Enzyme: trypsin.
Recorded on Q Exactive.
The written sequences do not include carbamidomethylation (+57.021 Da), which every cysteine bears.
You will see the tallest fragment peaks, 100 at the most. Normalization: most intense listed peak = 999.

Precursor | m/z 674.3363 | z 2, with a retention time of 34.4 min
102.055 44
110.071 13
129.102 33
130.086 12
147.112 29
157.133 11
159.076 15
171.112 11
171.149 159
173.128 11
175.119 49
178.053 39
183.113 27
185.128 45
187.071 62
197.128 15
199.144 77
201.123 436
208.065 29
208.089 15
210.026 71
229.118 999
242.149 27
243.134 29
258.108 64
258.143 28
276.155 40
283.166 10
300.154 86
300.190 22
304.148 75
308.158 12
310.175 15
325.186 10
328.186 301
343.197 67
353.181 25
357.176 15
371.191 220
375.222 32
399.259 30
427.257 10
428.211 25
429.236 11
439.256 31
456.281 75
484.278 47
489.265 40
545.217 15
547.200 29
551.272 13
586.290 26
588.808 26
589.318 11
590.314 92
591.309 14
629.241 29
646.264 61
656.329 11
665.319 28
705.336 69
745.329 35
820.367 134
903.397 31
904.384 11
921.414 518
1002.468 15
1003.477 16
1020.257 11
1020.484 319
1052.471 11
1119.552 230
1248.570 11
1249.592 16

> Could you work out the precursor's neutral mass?
M = (m/z − 1.00728) × 2 = 1346.658 Da.

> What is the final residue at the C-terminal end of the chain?
Lysine (K)

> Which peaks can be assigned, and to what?
102.055 imm E, 129.102 y1-H2O, 130.086 y1-NH3, 147.112 y1, 171.149 internal VV-CO, 199.144 internal VV, 201.123 a2, 229.118 b2, 258.143 y2-H2O, 276.155 y2, 300.190 a3, 310.175 b3-H2O, 328.186 b3, 375.222 y3, 399.259 a4, 427.257 b4, 429.236 internal EVVT, 489.265 y4, 551.272 y10-H2O²⁺, 590.314 y5, 705.336 y6, 820.367 y7, 903.397 y8-H2O, 904.384 y8-NH3, 921.414 y8, 1002.468 y9-H2O, 1003.477 y9-H2O M+1, 1020.484 y9, 1119.552 y10

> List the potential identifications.
#1 VEVVTDDTNVEK (confidence 99%)

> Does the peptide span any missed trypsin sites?
Zero missed sites.